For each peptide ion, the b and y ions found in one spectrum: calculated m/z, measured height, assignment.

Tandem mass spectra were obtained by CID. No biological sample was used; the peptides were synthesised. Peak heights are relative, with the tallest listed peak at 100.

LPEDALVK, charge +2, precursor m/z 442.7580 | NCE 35
-----
211.144 [3] "b2"
246.181 [1] "y2"
340.187 [1] "b3"
386.216 [100] "y7²⁺"
430.302 [5] "y4"
455.214 [1] "b4"
545.329 [3] "y5"
674.372 [16] "y6"
738.403 [2] "b7"
771.425 [16] "y7"
-----

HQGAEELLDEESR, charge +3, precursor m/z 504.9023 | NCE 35
-----
175.119 [2] "y1"
197.595 [1] "b4²⁺"
262.151 [10] "y2"
318.135 [6] "y5²⁺"
326.638 [4] "b6²⁺"
374.677 [23] "y6²⁺"
383.180 [40] "b7²⁺"
391.194 [15] "y3"
394.183 [2] "b4"
431.219 [12] "y7²⁺"
439.722 [96] "b8²⁺"
495.741 [13] "y8²⁺"
497.235 [16] "b9²⁺"
520.236 [19] "y4"
523.226 [3] "b5"
561.757 [24] "b10²⁺"
626.278 [20] "b11²⁺"
635.263 [100] "y5"
652.269 [31] "b6"
669.794 [13] "b12²⁺"
748.347 [25] "y6"
765.353 [43] "b7"
861.431 [1] "y7"
878.437 [5] "b8"
993.464 [1] "b9"
-----

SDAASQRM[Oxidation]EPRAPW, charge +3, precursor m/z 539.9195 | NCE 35
-----
203.066 [9] "b2"
274.103 [8] "b3"
302.150 [3] "y2"
313.674 [2] "y5²⁺"
345.140 [4] "b4"
358.670 [1] "b7²⁺"
432.173 [3] "b5"
451.713 [8] "y7²⁺"
496.709 [13] "b9²⁺"
529.288 [4] "y4"
529.764 [5] "y8²⁺"
593.793 [12] "y9²⁺"
623.286 [2] "b11²⁺"
626.341 [15] "y5"
637.309 [74] "y10²⁺"
658.804 [13] "b12²⁺"
672.828 [47] "y11²⁺"
707.331 [3] "b13²⁺"
708.346 [100] "y12²⁺"
716.332 [2] "b7"
755.383 [2] "y6"
765.860 [5] "y13²⁺"
902.419 [1] "y7"
-----

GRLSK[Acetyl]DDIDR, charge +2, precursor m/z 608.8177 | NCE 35
-----
175.119 [12] "y1"
214.130 [3] "b2"
290.146 [2] "y2"
403.230 [69] "y3"
414.246 [1] "b4"
502.256 [2] "y8²⁺"
518.257 [61] "y4"
580.307 [7] "y9²⁺"
584.352 [6] "b5"
633.284 [8] "y5"
699.378 [69] "b6"
803.389 [5] "y6"
814.405 [100] "b7"
890.421 [12] "y7"
927.489 [10] "b8"
1003.505 [16] "y8"
1042.516 [69] "b9"
-----

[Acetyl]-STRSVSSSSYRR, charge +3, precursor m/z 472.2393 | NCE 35
-----
175.119 [34] "y1"
237.619 [1] "b4²⁺"
247.645 [8] "y3²⁺"
287.153 [4] "b5²⁺"
291.161 [12] "y4²⁺"
330.669 [9] "b6²⁺"
331.220 [7] "y2"
334.677 [28] "y5²⁺"
374.185 [2] "b7²⁺"
378.193 [21] "y6²⁺"
387.199 [26] "b3"
417.701 [15] "b8²⁺"
421.709 [33] "y7²⁺"
474.231 [2] "b4"
494.283 [11] "y3"
514.760 [100] "y9²⁺"
542.749 [2] "b10²⁺"
573.299 [42] "b5"
581.315 [12] "y4"
592.810 [3] "y10²⁺"
620.799 [94] "b11²⁺"
643.334 [12] "y11²⁺"
660.331 [28] "b6"
668.347 [7] "y5"
747.363 [24] "b7"
755.379 [3] "y6"
834.395 [7] "b8"
842.411 [1] "y7"
921.427 [5] "b9"
1084.491 [3] "b10"
-----